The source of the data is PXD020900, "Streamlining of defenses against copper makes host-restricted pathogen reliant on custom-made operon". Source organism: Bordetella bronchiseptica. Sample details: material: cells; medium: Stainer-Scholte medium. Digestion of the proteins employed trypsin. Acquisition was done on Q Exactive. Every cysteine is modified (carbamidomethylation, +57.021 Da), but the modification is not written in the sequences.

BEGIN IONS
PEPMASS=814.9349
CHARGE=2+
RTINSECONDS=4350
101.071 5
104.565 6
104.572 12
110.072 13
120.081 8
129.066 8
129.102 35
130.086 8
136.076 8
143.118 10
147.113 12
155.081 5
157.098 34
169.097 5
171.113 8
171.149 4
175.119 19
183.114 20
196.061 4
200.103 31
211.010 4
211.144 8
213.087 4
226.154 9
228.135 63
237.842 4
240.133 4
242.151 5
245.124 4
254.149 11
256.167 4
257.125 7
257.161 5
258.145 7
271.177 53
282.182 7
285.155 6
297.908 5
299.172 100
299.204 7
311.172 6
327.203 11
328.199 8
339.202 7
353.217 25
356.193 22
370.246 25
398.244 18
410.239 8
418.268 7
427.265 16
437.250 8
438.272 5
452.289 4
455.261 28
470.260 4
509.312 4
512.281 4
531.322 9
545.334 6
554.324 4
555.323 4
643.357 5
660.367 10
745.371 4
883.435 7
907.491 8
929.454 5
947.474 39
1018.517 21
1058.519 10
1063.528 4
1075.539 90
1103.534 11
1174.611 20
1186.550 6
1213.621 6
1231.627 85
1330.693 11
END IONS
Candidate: VGAAVGVGAGTEERVEK 99%
Calculated mass: 1627.8529 Da
Matched intensity: 70%
Cleavages seen: 11 of 16
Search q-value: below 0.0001
Order not fixed by the main ion series: V1-G2, G10-E12, R14-E16
Fragment ions: int GA-CO 101.071, int GA 129.066, a2 129.102, y1-NH3 130.086, int AV-CO 143.118, y1 147.113, b2 157.098, int AV 171.113, int GAA 200.103, b3 228.135, int AAV 242.151, int VGV 256.167, y2-H2O 258.145, a4 271.177, int GVGA 285.155, b4 299.172, int AVGV 327.203, a5 370.246, b5 398.244, a6 427.265, b6-H2O 437.250, b6 455.261, y4 531.322, b7 554.324, y5 660.367, y8 947.474, y9 1018.517, y10-NH3 1058.519, y10 1075.539, y11 1174.611, y12-H2O 1213.621, y12 1231.627, y13 1330.693